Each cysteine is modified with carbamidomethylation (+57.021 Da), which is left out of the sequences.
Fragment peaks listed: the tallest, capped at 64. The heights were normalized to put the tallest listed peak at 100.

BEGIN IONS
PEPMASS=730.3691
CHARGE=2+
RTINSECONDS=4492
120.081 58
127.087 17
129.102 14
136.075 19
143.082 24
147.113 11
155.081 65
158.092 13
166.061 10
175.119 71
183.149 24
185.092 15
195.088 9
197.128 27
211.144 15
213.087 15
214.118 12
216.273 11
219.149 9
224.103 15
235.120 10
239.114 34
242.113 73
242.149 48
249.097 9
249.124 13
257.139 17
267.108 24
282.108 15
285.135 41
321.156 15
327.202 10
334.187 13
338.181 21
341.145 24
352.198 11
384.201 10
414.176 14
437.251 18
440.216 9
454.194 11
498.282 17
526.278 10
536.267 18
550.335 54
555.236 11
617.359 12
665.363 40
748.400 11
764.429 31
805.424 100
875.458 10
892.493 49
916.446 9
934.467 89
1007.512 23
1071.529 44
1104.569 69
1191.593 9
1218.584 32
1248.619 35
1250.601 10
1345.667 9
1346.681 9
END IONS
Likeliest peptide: AAVFHEGMSLLER [0.99]
Modifications: none
Precursor error: -3.6 ppm
Matched intensity: 36%
Backbone bonds with an ion: 8 of 12
Source protein: RNA polymerase-associated protein RapA (rapA, B4F2H6)
Location: 530-542
Neutral mass: 1458.724 Da
Order taken from the database: S9-E12
Fragment assignments: y1 at 175.119, y5 at 617.359, y6 at 748.400, y7 at 805.424, y8 at 934.467, y9 at 1071.529, y9++ at 536.267, y10 at 1218.584, b2 at 143.082, b3 at 242.149, b5 at 526.278, y1-NH3 at 158.092, y8-H2O at 916.446, a5 at 498.282, int(VFH) at 384.201, int(FHE) at 414.176, immonium F at 120.081
Further peaks fit a co-eluting peptide: IPGSPDQVDIVYR/2 at m/z 729.88, with b2 at 211.144, y2 at 338.181, y3 at 437.251, y4 at 550.335, y5 at 665.363, y6 at 764.429, y7 at 892.493, y8 at 1007.512, y9 at 1104.569, y11 at 1248.619, y12 at 1345.667

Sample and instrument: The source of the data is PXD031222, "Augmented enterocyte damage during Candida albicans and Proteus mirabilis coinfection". Species in the dataset: Candida albicans and Proteus mirabilis HI4320. Conditions of this sample: strain: HI4320; medium: KBM cell culture medium; treatment: none (unconditioned medium); time: 5 h. The proteins had been digested by trypsin. The mass spectrometer was Q Exactive HF.